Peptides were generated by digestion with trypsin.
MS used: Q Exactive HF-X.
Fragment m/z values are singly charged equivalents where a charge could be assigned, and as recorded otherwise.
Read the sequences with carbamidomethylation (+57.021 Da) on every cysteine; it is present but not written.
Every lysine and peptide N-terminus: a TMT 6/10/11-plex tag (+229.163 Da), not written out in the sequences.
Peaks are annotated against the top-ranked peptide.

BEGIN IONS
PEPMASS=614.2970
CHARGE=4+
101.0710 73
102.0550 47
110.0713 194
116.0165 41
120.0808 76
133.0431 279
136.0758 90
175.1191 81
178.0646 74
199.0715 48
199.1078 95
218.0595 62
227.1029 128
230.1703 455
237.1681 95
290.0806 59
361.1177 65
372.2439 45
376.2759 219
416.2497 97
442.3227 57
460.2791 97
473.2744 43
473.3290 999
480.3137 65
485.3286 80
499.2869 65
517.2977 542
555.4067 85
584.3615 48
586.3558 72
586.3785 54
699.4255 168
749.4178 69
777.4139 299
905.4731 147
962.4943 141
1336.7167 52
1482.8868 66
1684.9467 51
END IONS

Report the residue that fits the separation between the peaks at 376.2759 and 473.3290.
The spacing comes out at 97.0531. That corresponds to proline (P), residue mass 97.0528.

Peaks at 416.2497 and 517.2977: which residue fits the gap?
A difference of 101.0480 is observed; it matches threonine (T), residue mass 101.0477.

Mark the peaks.
473.33 is y2; 517.30 is b2; 230.17 is whole tag; 777.41 is b4; 133.04 is C(cam) immonium; 376.28 is y1; 699.43 is y4; 905.47 is b5; 962.49 is b6; 227.10 is internal PE; 416.25 is b1; 199.11 is internal TP; 237.17 is y2(2+); 136.08 is Y immonium; 101.07 is Q immonium; 586.36 is a3; 749.42 is a4; 499.29 is b2-18; 361.12 is internal CEA; 218.06 is internal GC; 290.08 is internal CE; 584.36 is y3-18; 102.06 is E immonium

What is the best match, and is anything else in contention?
WTPYQGCEALCCPEPK
Match confidence: 99%

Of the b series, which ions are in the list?
b1, b2, b4, b5 and b6.